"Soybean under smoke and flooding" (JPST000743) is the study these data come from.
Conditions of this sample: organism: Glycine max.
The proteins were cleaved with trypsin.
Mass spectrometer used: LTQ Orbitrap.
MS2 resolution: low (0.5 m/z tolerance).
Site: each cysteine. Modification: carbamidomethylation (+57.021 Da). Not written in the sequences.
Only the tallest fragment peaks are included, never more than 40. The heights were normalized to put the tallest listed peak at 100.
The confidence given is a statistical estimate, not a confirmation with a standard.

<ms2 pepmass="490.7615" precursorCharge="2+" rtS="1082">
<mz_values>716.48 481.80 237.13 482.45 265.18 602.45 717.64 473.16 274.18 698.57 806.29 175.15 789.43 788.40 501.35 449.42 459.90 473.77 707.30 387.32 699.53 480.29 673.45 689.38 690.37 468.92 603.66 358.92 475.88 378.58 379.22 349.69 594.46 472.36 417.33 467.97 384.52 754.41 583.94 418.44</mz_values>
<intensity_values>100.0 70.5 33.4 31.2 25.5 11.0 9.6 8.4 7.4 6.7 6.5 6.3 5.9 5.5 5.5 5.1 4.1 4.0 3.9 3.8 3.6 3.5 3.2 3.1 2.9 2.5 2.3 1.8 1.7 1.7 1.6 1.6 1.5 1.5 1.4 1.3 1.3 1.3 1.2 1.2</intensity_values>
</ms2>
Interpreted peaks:
175.15  y1 +R
274.18  y2 +V
387.32  y3 +L
501.35  y4 +N
602.45  y5 +T
716.48  y6 +N
265.18  b2 +TY
379.22  b3 +N
480.29  b4 +T
707.30  b6 +NL
698.57  y6-H2O
689.38  b6-H2O
788.40  b7-H2O
789.43  b7-NH3
237.13  a2
481.80  parent-H2O 2+
699.53  y6-H2O M+1
717.64  y6 M+1
Candidate: TYNTNLVR
Confidence: 0.99
Could also be: none
Modifications: none; Error: -0.3 ppm; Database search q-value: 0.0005; Measured neutral mass: 979.508 Da; Order not fixed by the main ion series: T1-Y2